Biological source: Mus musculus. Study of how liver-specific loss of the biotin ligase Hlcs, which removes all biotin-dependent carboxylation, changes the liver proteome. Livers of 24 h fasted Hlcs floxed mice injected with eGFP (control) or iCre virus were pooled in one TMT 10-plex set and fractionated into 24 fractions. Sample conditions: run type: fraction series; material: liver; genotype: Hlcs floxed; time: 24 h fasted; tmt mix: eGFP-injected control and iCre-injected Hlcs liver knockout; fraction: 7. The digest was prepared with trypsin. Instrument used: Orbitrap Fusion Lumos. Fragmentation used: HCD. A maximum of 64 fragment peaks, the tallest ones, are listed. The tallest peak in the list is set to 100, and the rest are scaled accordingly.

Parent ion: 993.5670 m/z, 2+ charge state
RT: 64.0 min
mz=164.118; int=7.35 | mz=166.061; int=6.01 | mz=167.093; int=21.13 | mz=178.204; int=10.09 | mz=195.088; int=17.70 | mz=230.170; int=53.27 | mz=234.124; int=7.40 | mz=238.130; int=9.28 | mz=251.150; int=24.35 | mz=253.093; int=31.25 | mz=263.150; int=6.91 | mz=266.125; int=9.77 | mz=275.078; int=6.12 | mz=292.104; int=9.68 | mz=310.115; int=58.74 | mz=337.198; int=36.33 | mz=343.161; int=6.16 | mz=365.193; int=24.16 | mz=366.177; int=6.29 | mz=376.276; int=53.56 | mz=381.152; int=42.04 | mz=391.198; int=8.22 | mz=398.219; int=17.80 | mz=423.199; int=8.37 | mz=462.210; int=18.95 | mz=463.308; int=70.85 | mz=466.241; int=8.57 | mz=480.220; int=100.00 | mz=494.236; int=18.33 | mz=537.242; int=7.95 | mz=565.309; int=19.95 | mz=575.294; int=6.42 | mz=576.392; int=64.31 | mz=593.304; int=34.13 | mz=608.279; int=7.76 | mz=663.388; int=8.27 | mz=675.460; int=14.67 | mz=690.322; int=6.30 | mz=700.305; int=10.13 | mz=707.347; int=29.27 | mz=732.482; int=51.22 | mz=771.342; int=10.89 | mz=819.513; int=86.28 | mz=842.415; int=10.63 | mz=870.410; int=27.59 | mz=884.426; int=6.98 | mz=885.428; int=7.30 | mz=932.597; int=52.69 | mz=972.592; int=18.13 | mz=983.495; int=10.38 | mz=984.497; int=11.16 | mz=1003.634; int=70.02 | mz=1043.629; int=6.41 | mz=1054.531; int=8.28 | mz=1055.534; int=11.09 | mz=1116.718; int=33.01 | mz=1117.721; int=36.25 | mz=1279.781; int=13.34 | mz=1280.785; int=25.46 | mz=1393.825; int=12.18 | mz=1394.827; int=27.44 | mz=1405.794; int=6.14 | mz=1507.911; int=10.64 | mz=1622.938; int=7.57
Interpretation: VAGHDINYLALSGVLSK[TMT6plex] (prob. 0.99)
Mods: a TMT 6/10/11-plex tag on K17
Molecular formula: C87[13C]4H149N22[15N]O26
Share of listed intensity explained: 79%
From protein: Alpha-methylacyl-CoA racemase (Amacr, O09174)
Location: 118-134
Organism: Mus musculus
Fragment matches: 167.093 -> internal GH-CO | 195.088 -> internal GH | 230.170 -> tag ion | 253.093 -> internal HD | 266.125 -> internal AGH | 310.115 -> internal GHD | 337.198 -> a4 | 343.161 -> internal DIN | 365.193 -> b4 | 366.177 -> internal HDI | 376.276 -> y1 | 381.152 -> internal AGHD | 391.198 -> internal INY | 423.199 -> internal GHDI | 462.210 -> b5-H2O | 463.308 -> y2 | 480.220 -> b5 | 565.309 -> a6 | 575.294 -> b6-H2O | 576.392 -> y3 | 593.304 -> b6 | 675.460 -> y4 | 690.322 -> b7-NH3 | 707.347 -> b7 | 732.482 -> y5 | 819.513 -> y6 | 842.415 -> a8 | 870.410 -> b8 | 932.597 -> y7 | 983.495 -> b9 | 984.497 -> b9 isotope | 1003.634 -> y8 | 1054.531 -> b10 | 1116.718 -> y9 | 1117.721 -> y9 isotope | 1279.781 -> y10 | 1393.825 -> y11